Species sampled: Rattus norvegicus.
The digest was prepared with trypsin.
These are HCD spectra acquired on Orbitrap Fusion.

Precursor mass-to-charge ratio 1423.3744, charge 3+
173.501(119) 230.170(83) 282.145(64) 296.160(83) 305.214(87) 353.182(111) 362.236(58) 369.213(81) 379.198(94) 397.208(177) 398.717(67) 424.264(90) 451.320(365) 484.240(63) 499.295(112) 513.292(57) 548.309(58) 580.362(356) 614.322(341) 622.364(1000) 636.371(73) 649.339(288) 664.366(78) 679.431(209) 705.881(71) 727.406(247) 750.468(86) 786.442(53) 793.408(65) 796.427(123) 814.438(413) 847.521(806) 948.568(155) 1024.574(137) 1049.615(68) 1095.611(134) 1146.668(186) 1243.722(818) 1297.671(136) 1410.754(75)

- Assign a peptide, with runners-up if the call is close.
  [TMTpro]-GHDLSPLASDILTNTSGSM[Oxidation]DEGDDYLPPTTPAVEK[TMTpro]
Posterior probability: 99%

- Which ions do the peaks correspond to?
  296.160 -> internal PPT | 305.214 -> tag ion | 362.236 -> b1 | 369.213 -> internal SPLA | 397.208 -> internal PPTT | 398.717 -> b5-H2O++ | 424.264 -> y5++ | 451.320 -> y1 | 484.240 -> internal PLASD | 499.295 -> b2 | 548.309 -> b8++ | 580.362 -> y2 | 614.322 -> b3 | 622.364 -> y9++ | 649.339 -> b10++ | 679.431 -> y3 | 705.881 -> b11++ | 727.406 -> b4 | 750.468 -> y4 | 786.442 -> a5 | 796.427 -> b5-H2O | 814.438 -> b5 | 847.521 -> y5 | 948.568 -> y6 | 1024.574 -> b7 | 1049.615 -> y7 | 1095.611 -> b8 | 1146.668 -> y8 | 1243.722 -> y9 | 1297.671 -> b10 | 1410.754 -> b11

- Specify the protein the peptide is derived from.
  Microtubule-associated protein 2 (Map2, P15146), residues 724 to 758.

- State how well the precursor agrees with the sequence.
  By calculation the m/z is 1423.3731, which means an error of +0.9 ppm.

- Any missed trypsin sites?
  The peptide contains none.